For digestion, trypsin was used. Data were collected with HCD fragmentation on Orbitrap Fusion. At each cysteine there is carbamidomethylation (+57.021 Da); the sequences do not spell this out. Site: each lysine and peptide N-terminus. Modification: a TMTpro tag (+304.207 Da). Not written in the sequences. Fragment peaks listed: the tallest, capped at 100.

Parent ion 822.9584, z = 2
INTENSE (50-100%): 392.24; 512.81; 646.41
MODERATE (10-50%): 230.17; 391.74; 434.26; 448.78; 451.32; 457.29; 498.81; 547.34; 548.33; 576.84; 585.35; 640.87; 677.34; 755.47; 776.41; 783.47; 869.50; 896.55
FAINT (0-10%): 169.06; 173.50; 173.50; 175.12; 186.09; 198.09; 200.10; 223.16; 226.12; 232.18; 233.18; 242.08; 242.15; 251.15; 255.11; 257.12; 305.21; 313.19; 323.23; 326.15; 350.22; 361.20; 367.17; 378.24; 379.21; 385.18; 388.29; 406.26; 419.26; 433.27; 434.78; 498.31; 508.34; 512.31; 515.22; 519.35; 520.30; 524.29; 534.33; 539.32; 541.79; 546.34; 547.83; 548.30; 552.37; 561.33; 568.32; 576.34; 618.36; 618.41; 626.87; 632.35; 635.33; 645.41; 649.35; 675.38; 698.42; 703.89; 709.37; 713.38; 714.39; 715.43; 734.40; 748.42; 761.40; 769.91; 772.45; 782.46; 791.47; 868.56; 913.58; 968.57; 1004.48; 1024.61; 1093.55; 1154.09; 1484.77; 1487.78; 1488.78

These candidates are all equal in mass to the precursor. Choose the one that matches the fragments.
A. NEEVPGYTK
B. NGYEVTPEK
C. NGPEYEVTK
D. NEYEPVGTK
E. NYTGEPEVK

Choice A (NEEVPGYTK). A count of matched b and y ions gives 11 for A, 2 for B, 4 for C, 5 for D and 2 for E.

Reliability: near certain
Fragment annotation: 451.32 y1; 552.37 y2; 715.43 y3; 772.45 y4; 869.50 y5; 968.57 y6; 419.26 b1; 548.30 b2; 677.34 b3; 776.41 b4; 1093.55 b7; 520.30 a2; 649.35 a3; 748.42 a4; 305.21 intact tag